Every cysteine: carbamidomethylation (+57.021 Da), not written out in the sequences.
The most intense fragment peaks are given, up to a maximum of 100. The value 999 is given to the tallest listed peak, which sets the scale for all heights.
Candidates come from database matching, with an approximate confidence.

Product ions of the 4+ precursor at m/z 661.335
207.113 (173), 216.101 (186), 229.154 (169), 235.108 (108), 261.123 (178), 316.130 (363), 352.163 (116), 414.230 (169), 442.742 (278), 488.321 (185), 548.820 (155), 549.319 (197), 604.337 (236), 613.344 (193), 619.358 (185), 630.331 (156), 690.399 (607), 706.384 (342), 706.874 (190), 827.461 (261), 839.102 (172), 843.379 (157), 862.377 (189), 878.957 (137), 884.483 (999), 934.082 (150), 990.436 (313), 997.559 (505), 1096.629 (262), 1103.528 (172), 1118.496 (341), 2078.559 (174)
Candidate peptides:
1) GASFVDHEFQIWEVIGHAMVLTR (99%)
Modified residues: none | Molecular formula: C121H180N32O33S | Calculated mass: 2641.3111 Da | Matched intensity: 79% | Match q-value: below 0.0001 | Source protein: Superoxide dismutase 1 copper chaperone (FUG_LOCUS133114, A0A4U9F844) | Observed mass: 2641.311 Da | Order not fixed by the main ion series: G1-S3, F4-E8, V20-R23
Annotation: {"internal SF-CO": 207.113, "b3": 216.101, "internal SF": 235.108, "internal WE": 316.130, "internal VDH": 352.163, "y7²⁺": 414.230, "y8²⁺": 442.742, "y4": 488.321, "y10²⁺": 548.820, "y10²⁺ isotope": 549.319, "y11-H2O²⁺": 604.337, "y11²⁺": 613.344, "y5": 619.358, "y6": 690.399, "y12²⁺": 706.384, "y7": 827.461, "b8": 843.379, "y8": 884.483, "b9": 990.436, "y9": 997.559, "y10": 1096.629, "b10": 1118.496}

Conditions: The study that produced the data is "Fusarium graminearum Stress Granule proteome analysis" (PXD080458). Species: Fusarium graminearum. Recorded for this sample: extract: stress granule-enriched fraction. Digest: trypsin. MS instrument: Q Exactive.